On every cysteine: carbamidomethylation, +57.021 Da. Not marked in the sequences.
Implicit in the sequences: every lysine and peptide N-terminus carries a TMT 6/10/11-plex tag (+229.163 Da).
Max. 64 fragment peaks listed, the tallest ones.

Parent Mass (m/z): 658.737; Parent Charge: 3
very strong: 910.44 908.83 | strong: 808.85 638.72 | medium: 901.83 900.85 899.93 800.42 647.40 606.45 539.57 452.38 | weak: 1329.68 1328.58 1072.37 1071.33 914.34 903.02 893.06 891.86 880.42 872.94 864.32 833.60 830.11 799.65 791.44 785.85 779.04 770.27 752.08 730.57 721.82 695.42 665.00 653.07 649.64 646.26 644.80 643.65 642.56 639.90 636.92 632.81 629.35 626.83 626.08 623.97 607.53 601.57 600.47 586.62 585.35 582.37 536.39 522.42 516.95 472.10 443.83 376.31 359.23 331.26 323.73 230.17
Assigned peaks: 323.73 [y(3)++], 376.31 [y(1)], 452.38 [y(5)++], 536.39 [b(5)++], 539.57 [y(9)+++], 585.35 [b(3)], 600.47 [b(6)++], 629.35 [y(3)-NH3], 646.26 [y(3)], 653.07 [prec-H2O+++], 665.00 [b(7)++], 695.42 [y(7)++], 752.08 [y(8)++], 800.42 [b(9)++], 808.85 [y(9)++]
Suggested sequence: EILKEQENRK
P(correct): 99%
Modifications: only the fixed ones; Matched intensity: 24%; Residues the ladder does not order: K4-E5, N8-R9

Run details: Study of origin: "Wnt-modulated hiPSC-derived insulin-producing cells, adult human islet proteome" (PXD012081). Organism of origin: Homo sapiens. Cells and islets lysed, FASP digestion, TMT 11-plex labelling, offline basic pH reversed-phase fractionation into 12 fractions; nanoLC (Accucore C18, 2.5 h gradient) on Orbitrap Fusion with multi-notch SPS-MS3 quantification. Protease for the digest: trypsin. Spectra were recorded on Orbitrap Fusion using CID fragmentation. Fragment masses are of low resolution, good to about 0.5 m/z.